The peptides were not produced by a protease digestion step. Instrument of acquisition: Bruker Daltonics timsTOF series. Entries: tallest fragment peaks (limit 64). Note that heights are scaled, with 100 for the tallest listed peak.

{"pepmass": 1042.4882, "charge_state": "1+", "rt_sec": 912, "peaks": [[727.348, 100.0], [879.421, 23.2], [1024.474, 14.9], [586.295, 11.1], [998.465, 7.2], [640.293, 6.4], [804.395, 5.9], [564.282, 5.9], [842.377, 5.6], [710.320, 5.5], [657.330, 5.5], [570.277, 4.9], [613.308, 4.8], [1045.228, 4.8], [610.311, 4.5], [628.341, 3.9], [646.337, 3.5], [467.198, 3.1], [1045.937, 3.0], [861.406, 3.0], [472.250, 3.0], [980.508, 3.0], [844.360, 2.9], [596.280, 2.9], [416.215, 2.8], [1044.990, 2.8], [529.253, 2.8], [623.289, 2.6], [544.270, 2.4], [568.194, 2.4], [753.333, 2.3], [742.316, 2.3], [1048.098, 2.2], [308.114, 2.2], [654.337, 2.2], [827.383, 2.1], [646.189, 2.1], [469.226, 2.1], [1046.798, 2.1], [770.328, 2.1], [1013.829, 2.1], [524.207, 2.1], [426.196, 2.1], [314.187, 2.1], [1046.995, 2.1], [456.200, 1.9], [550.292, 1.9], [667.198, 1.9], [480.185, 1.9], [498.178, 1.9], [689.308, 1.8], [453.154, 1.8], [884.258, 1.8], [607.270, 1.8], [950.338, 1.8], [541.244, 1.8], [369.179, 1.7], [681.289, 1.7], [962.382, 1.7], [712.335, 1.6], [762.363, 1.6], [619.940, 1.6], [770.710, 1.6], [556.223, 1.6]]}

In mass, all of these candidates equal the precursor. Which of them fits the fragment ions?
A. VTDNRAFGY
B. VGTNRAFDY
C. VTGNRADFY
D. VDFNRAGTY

Choice A (VTDNRAFGY).

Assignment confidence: very strong, 99%
Peak identities:
  586.30 b5
  596.28 y5-NH3
  613.31 y5
  640.29 b6-NH3
  657.33 b6
  710.32 y6-NH3
  727.35 y6
  804.40 b7
  842.38 y7
  861.41 b8
  1024.47 precursor-H2O